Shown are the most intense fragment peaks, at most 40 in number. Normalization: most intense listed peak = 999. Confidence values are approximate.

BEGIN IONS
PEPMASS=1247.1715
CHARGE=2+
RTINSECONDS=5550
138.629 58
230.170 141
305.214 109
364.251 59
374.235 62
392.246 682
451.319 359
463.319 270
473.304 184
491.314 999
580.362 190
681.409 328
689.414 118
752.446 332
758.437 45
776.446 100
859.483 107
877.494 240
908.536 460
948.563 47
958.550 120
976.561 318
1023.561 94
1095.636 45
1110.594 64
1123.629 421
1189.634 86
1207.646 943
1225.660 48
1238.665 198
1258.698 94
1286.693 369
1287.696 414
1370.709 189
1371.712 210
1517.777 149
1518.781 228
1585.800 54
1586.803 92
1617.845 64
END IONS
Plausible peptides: {"(tmtpro)-SVPTSTVFYPSDGVATEK(tmtpro)": 0.99}
Modifications: a TMTpro tag on the N-terminus and a TMTpro tag on K18 | Share of listed intensity explained: 96% | Bonds covered: 15 of 17 | Organism: Homo sapiens | Neutral mass: 2492.328 Da | Stretches of unproven order: P3-T4, G13-V14
Fragment assignments: {"305.214": "whole tag", "364.251": "a1", "392.246": "b1", "451.319": "y1", "463.319": "a2", "473.304": "b2-H2O", "491.314": "b2", "580.362": "y2", "681.409": "y3", "689.414": "b4", "752.446": "y4", "758.437": "b5-H2O", "776.446": "b5", "859.483": "b6-H2O", "877.494": "b6", "908.536": "y6", "948.563": "a7", "958.550": "b7-H2O", "976.561": "b7", "1023.561": "y7", "1095.636": "a8", "1110.594": "y8", "1123.629": "b8", "1189.634": "y9-H2O", "1207.646": "y9", "1238.665": "precursor-NH3^2", "1258.698": "a9", "1286.693": "b9", "1287.696": "b9 isotope", "1370.709": "y10", "1371.712": "y10 isotope", "1517.777": "y11", "1518.781": "y11 isotope", "1585.800": "b12", "1586.803": "b12 isotope"}

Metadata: Source organism: Homo sapiens. Conditions of this sample: strain: GSC456; material: glioblastoma stem cells; health: glioblastoma; fraction: 04. Digestion enzyme: trypsin. The mass spectrometer used was Orbitrap Fusion Lumos, with HCD as the fragmentation method.